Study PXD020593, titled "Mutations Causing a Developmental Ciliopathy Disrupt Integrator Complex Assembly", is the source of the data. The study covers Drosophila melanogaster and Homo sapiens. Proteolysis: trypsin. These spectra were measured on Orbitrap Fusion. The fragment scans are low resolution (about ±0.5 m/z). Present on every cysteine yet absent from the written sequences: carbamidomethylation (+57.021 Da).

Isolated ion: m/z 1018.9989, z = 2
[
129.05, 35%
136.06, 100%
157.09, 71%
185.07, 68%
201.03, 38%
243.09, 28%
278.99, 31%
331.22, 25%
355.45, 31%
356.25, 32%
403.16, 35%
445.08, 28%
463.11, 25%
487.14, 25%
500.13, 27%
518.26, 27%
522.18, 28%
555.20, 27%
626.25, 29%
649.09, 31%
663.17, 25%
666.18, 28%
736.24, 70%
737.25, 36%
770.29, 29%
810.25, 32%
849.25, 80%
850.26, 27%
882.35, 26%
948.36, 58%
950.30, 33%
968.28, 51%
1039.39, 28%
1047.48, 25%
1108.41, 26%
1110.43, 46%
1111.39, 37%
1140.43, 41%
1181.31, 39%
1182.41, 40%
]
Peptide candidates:
* ELLAMQAVAAAASGSGSSGSSGK (prob. 0.90)
Modifications: none
Formula: C82H141N25O33S
Monoisotopic mass: 2035.9844 Da
Share of listed intensity explained: 28%
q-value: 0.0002
Protein match: Toutatis, isoform E (tou, A8DYA3)
Species: Drosophila melanogaster
Order taken from the database: E1-L2, A4-V8, G14-S15, G16-S17, S18-K23
Peak identities: [(129.05, "y1-H2O"), (243.09, "b2"), (356.25, "b3"), (522.18, "y6"), (666.18, "y8"), (810.25, "y10"), (968.28, "y12"), (1039.39, "y13"), (1110.43, "y14"), (1111.39, "y14 isotope"), (1140.43, "b12"), (1181.31, "y15")]